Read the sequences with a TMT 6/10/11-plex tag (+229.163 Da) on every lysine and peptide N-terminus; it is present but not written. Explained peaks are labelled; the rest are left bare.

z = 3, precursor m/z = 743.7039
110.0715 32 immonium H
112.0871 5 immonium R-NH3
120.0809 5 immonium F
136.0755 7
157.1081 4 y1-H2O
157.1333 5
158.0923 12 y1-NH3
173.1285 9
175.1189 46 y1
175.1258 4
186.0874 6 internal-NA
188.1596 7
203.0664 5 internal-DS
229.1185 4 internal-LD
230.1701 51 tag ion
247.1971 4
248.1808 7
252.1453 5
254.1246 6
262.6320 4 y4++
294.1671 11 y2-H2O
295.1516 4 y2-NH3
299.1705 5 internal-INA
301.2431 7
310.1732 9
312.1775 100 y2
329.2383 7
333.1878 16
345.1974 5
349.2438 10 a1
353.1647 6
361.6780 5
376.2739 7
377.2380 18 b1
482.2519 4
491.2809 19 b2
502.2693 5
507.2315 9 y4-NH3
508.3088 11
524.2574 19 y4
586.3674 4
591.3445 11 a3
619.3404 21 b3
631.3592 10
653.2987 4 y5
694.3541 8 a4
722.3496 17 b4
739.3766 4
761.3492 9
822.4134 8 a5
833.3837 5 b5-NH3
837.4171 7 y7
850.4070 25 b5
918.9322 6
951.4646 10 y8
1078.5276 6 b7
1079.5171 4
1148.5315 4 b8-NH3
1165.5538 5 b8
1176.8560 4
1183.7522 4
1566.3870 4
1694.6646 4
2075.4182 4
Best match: FNQCQLDSINALEPDHR
Match confidence: high
Molecular formula: C92[13C]4H150N27[15N]O31S
Theoretical neutral mass: 2228.0847 Da
Mass error: +2.3 ppm
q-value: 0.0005
Order not fixed by the main ion series: L6-D7, A11-L12, P14-D15

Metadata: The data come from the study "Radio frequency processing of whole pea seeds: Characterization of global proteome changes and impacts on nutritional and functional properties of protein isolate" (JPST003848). The analysed material came from Lathyrus oleraceus subsp. oleraceus. Sample details: material: seed protein isolate. Proteins were subjected to digestion with trypsin. These are HCD spectra acquired on Q Exactive.